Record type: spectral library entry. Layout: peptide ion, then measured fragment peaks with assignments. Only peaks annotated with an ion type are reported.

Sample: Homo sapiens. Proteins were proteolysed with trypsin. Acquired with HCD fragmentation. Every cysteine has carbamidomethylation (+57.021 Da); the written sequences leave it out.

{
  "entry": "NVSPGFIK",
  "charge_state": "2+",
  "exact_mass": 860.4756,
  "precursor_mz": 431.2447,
  "data": [[120.081, 21, "F immonium"], [129.102, 38, "y1-H2O"], [130.086, 17, "y1-NH3"], [147.112, 24, "y1"], [186.123, 100, "a2"], [197.091, 6, "b2-NH3"], [214.118, 21, "b2"], [242.113, 8, "internal SPG"], [260.197, 15, "y2"], [281.173, 7, "y5++"], [302.149, 11, "internal PGF"], [389.182, 12, "internal SPGF"], [407.263, 6, "y3"], [464.284, 8, "y4"], [561.338, 26, "y5"], [630.356, 8, "y6-H2O"], [648.370, 51, "y6"]]
}
Posterior probability: 99%

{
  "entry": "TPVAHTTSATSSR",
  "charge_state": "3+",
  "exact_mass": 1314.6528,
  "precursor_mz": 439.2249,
  "data": [[110.072, 35, "H immonium"], [171.114, 35, "a2"], [199.108, 20, "b2"], [209.104, 16, "internal AH"], [253.642, 21, "b5++"], [295.161, 19, "b6-H2O++"], [349.187, 30, "y3"], [405.230, 17, "internal PVAH"], [405.542, 44, "y12+++"], [450.231, 40, "y4"], [474.237, 33, "y9++"], [500.752, 21, "y10-H2O++"], [521.271, 41, "y5"], [559.283, 41, "y11++"], [607.808, 70, "y12++"], [608.303, 100, "y6"], [709.346, 50, "y7"], [810.399, 38, "y8"]]
}
Posterior probability: 99%

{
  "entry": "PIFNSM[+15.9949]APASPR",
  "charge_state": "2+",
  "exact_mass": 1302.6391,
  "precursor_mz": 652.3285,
  "data": [[120.081, 13, "F immonium"], [175.120, 6, "y1"], [183.150, 100, "a2"], [211.145, 45, "b2"], [233.165, 2, "internal IF-CO"], [255.145, 6, "y2-NH3"], [261.159, 1, "internal IF"], [262.118, 5, "internal FN"], [272.172, 15, "y2"], [342.178, 2, "y3-NH3"], [349.152, 2, "internal FNS"], [358.213, 7, "b3"], [359.208, 6, "y3"], [430.243, 1, "y4"], [472.258, 4, "b4"], [509.282, 1, "y5-H2O"], [510.268, 3, "y5-NH3"], [527.296, 51, "y5"], [598.333, 26, "y6"], [681.370, 13, "y7-CH4SO"], [745.366, 10, "y7"], [768.399, 18, "y8-CH4SO"], [832.400, 11, "y8"], [882.444, 14, "y9-CH4SO"], [946.446, 9, "y9"], [1029.514, 38, "y10-CH4SO"], [1076.489, 2, "y10-NH3"], [1093.511, 18, "y10"]]
}
Posterior probability: 99%